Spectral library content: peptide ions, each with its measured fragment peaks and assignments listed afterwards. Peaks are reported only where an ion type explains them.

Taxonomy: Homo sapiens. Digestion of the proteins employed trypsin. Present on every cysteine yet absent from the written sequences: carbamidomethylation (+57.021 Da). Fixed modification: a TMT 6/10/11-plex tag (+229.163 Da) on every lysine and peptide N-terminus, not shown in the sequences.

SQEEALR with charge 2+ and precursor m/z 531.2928
101.071 19 imm Q
102.055 121 imm E
112.087 101 imm R-NH3
158.092 234 y1-NH3
175.119 999 y1
185.128 51 int(AL)
230.170 347 intact tag
258.107 48 int(QE)
271.177 137 y2-NH3
288.202 59 y2
317.202 125 b1
342.213 41 y3-NH3
359.240 256 y3
417.265 60 a2
445.261 215 b2
488.283 167 y4
546.306 130 a3
574.303 378 b3
617.324 50 y5
675.352 169 a4
703.347 768 b4
728.362 42 y6-NH3
745.379 56 y6
746.390 129 a5
756.372 22 b5-H2O
774.383 610 b5
Posterior probability: 99%

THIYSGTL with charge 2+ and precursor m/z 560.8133
110.072 53 imm H
132.102 91 y1
136.076 386 imm Y
145.061 14 int(SG)
159.076 53 int(GT)
215.139 82 y2-H2O
223.108 27 int(YS-CO)
228.098 26 int(SGT-H2O)
230.170 115 intact tag
233.150 70 y2
246.108 39 int(SGT)
251.104 47 int(YS)
272.160 65 y3-H2O
290.113 36 int(YSG-H2O)
303.223 24 a1
308.124 24 int(YSG)
331.219 167 b1
372.715 14 b4++
407.225 25 b5-H2O++
440.282 121 a2
450.266 93 b2-H2O
468.277 999 b2
553.365 143 a3
581.362 382 b3
716.434 21 a4
744.421 72 b4
831.455 26 b5
888.477 13 b6
Posterior probability: 99%